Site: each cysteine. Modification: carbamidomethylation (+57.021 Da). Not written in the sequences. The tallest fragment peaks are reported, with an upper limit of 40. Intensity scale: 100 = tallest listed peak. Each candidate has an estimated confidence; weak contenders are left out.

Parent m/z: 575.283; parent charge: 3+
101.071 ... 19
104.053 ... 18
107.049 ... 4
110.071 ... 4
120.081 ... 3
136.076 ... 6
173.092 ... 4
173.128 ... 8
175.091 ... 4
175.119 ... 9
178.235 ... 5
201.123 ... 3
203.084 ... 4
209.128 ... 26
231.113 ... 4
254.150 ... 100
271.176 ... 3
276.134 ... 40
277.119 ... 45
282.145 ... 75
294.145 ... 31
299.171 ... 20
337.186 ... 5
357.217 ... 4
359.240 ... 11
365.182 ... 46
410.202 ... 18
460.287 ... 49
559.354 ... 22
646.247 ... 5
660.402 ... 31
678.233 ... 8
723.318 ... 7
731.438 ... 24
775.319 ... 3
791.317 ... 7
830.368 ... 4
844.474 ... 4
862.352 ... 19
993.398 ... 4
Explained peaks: y1 (175.119) | y3 (359.240) | y4 (460.287) | y5 (559.354) | y6 (660.402) | y7 (731.438) | b6 (775.319) | b8 (993.398) | y2-NH3 (271.176) | y7-H2O++ (357.217) | imm M (104.053) | imm H (110.071) | imm Y (136.076)
Candidate: YSH[Oxidation]EEIAM[Oxidation]ATVTALR
How sure: 0.35
Alternatives: none found

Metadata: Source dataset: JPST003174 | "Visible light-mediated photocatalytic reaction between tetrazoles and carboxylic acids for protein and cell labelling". Proteolysis: trypsin. Note that fragmentation was by HCD.